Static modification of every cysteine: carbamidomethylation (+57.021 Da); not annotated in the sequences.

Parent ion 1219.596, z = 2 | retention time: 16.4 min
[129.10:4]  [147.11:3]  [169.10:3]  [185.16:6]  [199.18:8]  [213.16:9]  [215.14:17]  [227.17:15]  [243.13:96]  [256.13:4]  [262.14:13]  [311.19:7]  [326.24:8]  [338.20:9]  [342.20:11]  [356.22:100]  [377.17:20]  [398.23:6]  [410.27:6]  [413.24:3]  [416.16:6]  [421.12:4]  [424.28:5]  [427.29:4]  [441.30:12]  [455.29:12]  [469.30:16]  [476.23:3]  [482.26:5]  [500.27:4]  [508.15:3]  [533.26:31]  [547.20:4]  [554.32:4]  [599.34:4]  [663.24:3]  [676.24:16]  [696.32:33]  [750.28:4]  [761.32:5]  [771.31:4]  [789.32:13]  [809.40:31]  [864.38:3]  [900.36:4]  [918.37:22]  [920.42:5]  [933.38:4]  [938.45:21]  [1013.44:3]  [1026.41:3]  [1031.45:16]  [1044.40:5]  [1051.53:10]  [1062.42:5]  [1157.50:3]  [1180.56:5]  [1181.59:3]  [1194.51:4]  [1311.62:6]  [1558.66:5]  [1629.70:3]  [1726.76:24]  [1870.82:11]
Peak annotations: 129.10 (y1-H2O) | 147.11 (y1) | 169.10 (int PA) | 185.16 (int LV-CO) | 199.18 (int LL-CO) | 213.16 (int LV) | 215.14 (a2) | 227.17 (int LL) | 243.13 (b2) | 256.13 (int SPA) | 262.14 (y2) | 326.24 (int LLV) | 338.20 (b3-H2O) | 356.22 (b3) | 377.17 (y3) | 416.16 (int PASC) | 421.12 (int CME) | 441.30 (a4) | 455.29 (int ELLV) | 469.30 (b4) | 476.23 (y4) | 508.15 (int SCME) | 533.26 (y5) | 547.20 (int PASCM) | 676.24 (int PASCME) | 696.32 (y6) | 809.40 (y7) | 938.45 (y8) | 1051.53 (y9) | 1311.62 (y11) | 1558.66 (y13) | 1629.70 (y14) | 1726.76 (y15) | 1870.82 (y17)
Peptide matches: {"LELLVGSPASCMELELYGVDDK": "confident, 99%"}
Modifications: only the fixed ones | Monoisotopic mass: 2437.1757 Da | Explained intensity: 77% | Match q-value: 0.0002 | Neutral mass: 2437.177 Da

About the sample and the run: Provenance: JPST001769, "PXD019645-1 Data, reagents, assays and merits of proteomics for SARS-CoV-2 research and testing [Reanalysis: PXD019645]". Cleaved with trypsin. Instrument of acquisition: Orbitrap Fusion Lumos.